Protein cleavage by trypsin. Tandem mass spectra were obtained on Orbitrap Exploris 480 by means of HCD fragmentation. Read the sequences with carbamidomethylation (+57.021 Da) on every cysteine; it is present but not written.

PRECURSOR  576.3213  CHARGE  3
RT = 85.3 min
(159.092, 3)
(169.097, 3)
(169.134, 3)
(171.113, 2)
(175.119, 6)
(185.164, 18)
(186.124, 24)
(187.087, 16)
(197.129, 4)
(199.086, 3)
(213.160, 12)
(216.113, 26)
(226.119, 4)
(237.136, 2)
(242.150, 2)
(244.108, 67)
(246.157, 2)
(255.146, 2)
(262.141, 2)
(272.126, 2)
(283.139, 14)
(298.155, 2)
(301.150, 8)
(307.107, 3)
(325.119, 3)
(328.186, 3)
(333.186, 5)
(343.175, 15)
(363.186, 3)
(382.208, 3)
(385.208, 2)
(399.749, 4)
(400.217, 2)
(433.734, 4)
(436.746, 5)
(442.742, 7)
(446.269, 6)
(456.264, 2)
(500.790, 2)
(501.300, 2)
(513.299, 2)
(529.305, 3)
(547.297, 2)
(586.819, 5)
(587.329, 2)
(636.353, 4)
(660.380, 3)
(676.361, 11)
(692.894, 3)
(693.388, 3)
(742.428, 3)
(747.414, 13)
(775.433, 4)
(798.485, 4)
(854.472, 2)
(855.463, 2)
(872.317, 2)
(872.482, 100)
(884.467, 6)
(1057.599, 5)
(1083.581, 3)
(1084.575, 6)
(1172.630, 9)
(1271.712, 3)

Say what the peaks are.
m/z 159.092: immonium W
m/z 169.134: int(PV-CO)
m/z 171.113: int(LG)
m/z 175.119: y1
m/z 185.164: int(VL-CO)
m/z 186.124: int(GK)
m/z 197.129: int(PV)
m/z 213.160: int(VL)
m/z 216.113: a2
m/z 244.108: b2
m/z 272.126: int(VDG)
m/z 301.150: int(DGK)
m/z 328.186: int(LVD)
m/z 333.186: y3
m/z 343.175: b3
m/z 385.208: int(LVDG)
m/z 400.217: int(VDGK)
m/z 436.746: y8 2+
m/z 446.269: y4
m/z 456.264: b4
m/z 500.790: y9 2+
m/z 529.305: y10 2+
m/z 586.819: y11 2+
m/z 636.353: y12 2+
m/z 676.361: y6
m/z 692.894: y13 2+
m/z 742.428: y14 2+
m/z 775.433: y7
m/z 854.472: y8-H2O
m/z 855.463: b8
m/z 872.482: y8
m/z 1057.599: y10
m/z 1172.630: y11
m/z 1271.712: y12

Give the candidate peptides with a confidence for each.
GWVLVDGKPVTELGTR
Confidence: 99%

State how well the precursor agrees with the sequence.
Using the theoretical m/z of 576.3211, one obtains an error of +0.4 ppm.